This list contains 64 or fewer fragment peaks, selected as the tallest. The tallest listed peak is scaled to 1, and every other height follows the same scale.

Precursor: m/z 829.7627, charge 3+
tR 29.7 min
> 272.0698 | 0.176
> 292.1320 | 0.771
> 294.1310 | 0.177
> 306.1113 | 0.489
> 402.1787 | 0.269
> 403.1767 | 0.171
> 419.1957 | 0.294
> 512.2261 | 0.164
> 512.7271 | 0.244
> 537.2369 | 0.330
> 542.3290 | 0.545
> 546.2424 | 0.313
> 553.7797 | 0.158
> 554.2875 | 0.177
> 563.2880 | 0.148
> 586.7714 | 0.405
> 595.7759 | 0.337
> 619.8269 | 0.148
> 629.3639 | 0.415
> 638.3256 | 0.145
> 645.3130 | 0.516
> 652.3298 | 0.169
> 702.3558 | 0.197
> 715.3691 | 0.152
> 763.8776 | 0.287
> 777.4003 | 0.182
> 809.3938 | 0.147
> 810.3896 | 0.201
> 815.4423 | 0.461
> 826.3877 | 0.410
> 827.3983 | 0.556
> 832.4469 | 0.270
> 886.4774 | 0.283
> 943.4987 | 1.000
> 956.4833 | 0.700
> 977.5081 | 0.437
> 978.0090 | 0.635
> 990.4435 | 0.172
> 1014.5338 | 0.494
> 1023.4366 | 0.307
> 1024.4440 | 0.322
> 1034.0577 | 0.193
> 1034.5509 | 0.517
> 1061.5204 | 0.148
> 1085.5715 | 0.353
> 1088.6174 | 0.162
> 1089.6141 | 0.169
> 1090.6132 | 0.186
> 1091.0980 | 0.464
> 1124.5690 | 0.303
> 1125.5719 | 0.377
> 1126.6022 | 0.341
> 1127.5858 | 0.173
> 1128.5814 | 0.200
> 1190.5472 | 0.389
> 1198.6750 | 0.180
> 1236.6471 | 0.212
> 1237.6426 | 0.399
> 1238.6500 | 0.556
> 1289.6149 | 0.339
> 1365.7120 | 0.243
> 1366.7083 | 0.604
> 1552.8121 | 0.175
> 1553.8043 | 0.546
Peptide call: TTRGDIAC[+57.0215]DTVVLAAGAWSPQVAK - confident, 99%
PTMs: carbamidomethylation on C8; Precursor mass error: +3.0 ppm; Explained intensity: 33%; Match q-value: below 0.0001; Neutral mass: 2486.266 Da; Order not shown by the fragments: T1-A7, C8-T10, P20-K24
Peak identities: y5 = 542.3290, y6 +S = 629.3639, y7 +W = 815.4423, y8 +A = 886.4774, y9 +G = 943.4987, y10 +A = 1014.5338, y11 +A = 1085.5715, b7 = 715.3691, b10++ +C[+57.0215]DT = 546.2424, b11 +V = 1190.5472, b11++ = 595.7759, b12 +V = 1289.6149, b12++ = 645.3130, b10-H2O++ = 537.2369, b11-H2O++ = 586.7714, b15-H2O++ = 763.8776, int GAWS = 402.1787

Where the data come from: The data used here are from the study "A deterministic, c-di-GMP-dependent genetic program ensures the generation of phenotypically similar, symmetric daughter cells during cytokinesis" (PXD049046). The sample under study is from Myxococcus xanthus. Sample details: material: cells; treatment: biotin 100 µM and cephalexin 35 µg/ml; time: 4 h; medium: 1% CTT liquid medium; extract: streptavidin enrichment of biotinylated proteins, on-bead tryptic digest. Proteins were proteolysed with trypsin. Which instrument and fragmentation? Orbitrap Exploris 480 and HCD.